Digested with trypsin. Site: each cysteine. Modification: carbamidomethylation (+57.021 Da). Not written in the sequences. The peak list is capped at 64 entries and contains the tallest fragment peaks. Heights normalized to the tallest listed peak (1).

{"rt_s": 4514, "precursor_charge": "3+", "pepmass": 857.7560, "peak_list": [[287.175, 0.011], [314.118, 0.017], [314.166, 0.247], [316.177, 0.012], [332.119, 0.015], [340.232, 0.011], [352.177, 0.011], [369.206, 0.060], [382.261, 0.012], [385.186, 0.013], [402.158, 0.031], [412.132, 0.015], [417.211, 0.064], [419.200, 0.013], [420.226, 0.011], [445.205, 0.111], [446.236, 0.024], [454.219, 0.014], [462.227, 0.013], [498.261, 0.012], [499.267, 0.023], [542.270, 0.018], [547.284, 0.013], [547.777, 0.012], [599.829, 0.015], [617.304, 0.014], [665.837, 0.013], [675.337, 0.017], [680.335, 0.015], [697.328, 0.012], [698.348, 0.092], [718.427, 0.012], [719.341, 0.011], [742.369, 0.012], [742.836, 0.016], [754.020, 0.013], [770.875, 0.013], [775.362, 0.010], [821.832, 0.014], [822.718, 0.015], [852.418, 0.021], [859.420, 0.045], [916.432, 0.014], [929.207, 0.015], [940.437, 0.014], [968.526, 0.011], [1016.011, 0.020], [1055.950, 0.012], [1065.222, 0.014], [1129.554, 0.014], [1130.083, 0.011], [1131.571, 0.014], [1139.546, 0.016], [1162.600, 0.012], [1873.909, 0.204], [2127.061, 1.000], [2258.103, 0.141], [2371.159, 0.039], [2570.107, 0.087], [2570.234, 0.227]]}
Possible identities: {"AELMPGVPQVGVFDTAFHQTMPAK": "probable, 90%"}
Mods: none; Error: -7.8 ppm; Precursor neutral mass: 2570.246 Da; Specificity: one end was not made by the enzyme; Order not fixed by the main ion series: A1-E2, G6-V7, P8-V10, G11-V12, F13-D14, T15-H18, M21-K24
Ion assignments: 446.236: y4, 547.284: y5, 675.337: y6, 1131.571: y10, 697.328: y12^2, 775.362: y14^2, 1873.909: y17, 2127.061: y20, 2258.103: y21, 1129.554: y21^2, 2371.159: y22, 314.166: b3, 445.205: b4, 542.270: b5, 698.348: b7, 680.335: b7-H2O, 940.437: b18-NH3^2, 417.211: a4, 385.186: int MPGV